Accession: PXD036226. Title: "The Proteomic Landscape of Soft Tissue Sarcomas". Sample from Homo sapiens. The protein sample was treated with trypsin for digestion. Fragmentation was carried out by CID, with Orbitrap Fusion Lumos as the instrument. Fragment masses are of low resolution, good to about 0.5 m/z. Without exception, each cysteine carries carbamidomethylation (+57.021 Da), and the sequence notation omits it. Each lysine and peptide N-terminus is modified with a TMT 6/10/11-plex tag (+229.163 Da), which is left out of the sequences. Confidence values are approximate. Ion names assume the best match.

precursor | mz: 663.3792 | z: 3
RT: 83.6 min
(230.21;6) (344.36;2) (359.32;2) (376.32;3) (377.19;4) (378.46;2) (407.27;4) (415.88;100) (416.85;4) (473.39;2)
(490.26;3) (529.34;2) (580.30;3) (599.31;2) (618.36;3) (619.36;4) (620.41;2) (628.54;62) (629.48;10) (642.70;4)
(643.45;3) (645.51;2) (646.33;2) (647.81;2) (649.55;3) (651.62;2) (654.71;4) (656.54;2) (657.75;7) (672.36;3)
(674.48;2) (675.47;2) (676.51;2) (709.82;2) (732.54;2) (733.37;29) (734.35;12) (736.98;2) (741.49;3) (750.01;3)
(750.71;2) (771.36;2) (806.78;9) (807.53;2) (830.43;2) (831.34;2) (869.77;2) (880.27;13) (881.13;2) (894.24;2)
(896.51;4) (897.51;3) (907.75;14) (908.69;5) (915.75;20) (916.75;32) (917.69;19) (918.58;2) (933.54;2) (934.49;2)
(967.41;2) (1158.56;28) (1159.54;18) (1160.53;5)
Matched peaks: no ion series assigned
Top hit: unassigned
Observed mass: 1987.116 Da